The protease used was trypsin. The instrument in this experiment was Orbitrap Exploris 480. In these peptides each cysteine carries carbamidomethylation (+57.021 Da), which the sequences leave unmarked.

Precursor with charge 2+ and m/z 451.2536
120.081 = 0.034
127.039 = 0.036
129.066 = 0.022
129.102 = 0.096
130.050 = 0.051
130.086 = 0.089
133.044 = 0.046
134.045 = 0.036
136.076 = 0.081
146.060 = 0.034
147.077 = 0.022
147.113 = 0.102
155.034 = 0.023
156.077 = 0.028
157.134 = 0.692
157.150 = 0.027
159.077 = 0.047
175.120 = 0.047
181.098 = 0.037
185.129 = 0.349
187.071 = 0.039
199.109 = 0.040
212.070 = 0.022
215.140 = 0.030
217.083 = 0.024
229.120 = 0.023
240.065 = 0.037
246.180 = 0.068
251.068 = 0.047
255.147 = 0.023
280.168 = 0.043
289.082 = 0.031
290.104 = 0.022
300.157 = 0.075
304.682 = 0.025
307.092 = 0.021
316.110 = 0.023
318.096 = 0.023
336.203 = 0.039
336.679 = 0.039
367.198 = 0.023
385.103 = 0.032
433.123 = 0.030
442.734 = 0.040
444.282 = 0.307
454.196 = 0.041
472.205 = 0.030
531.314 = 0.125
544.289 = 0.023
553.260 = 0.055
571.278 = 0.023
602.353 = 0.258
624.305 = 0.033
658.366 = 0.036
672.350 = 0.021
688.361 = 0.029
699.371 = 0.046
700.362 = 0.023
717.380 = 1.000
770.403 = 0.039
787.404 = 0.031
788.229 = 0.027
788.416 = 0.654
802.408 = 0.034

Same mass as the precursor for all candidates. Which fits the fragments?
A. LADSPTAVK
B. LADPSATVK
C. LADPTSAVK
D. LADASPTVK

Answer: D
Per candidate, the matched b and y ions number 7 for A, 7 for B, 7 for C and 9 for D.

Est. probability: 0.99
Annotated peaks: y1-H2O 129.10 | y1-NH3 130.09 | y1 147.11 | a2 157.13 | internal AS 159.08 | internal PT-H2O 181.10 | b2 185.13 | internal AD 187.07 | internal PT 199.11 | y2 246.18 | b3 300.16 | y4 444.28 | y5 531.31 | y6 602.35 | y7-H2O 699.37 | y7 717.38 | y8-H2O 770.40 | y8 788.42